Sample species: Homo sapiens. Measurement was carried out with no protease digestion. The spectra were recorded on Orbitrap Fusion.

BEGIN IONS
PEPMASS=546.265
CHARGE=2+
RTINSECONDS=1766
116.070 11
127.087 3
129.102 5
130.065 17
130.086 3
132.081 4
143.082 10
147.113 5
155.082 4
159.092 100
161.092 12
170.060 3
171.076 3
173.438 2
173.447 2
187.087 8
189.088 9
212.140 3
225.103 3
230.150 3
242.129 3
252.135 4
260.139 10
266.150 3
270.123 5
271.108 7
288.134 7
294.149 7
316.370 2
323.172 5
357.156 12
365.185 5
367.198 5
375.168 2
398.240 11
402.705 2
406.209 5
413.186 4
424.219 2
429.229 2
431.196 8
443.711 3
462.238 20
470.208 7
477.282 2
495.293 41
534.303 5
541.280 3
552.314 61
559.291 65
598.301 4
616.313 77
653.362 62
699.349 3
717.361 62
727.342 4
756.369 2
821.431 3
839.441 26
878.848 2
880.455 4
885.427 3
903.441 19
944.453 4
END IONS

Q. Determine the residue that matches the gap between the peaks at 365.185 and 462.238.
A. It works out to 97.053, which fits proline (P) (residue mass 97.053).

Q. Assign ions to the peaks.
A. int(GP-CO) 127.087, y1-H2O 129.102, y1-NH3 130.086, y1 147.113, int(GP) 155.082, W immonium 159.092, a2 161.092, b2-H2O 171.076, b2 189.088, y2-CH4SO 230.150, int(GPP) 252.135, int(TW-CO) 260.139, int(PPA) 266.150, int(TW-H2O) 270.123, int(TW) 288.134, y2 294.149, int(GPPA) 323.172, b3-H2O 357.156, y3 365.185, b3 375.168, y4-CH4SO 398.240, int(PPAM[Oxidation]) 413.186, y8-NH3(2+) 443.711, y4 462.238, y5-CH4SO 495.293, y6-CH4SO 552.314, y5 559.291, y6 616.313, y7-CH4SO 653.362, y7-H2O 699.349, y7 717.361, b7 727.342, y8-CH4SO 839.441, y8-H2O 885.427, y8 903.441

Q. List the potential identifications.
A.
1. STWTGPPAM[Oxidation]K [0.99]